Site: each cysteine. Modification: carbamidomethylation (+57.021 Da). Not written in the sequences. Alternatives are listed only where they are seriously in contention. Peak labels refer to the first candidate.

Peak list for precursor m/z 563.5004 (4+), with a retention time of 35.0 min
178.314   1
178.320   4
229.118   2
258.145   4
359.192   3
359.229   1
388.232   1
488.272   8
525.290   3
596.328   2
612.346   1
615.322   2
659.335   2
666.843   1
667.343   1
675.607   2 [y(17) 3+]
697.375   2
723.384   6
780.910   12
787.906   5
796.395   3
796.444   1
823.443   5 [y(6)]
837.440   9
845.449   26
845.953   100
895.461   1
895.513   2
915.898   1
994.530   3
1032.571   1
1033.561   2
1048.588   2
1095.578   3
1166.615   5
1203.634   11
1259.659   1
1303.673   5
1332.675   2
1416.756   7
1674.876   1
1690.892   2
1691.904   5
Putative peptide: IISDPCDSCHGEGRVEEYK
Probability correct: 60%

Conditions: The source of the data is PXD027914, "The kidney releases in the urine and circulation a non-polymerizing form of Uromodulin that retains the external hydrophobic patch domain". The digestion used trypsin. Method used for fragmentation: EThcD.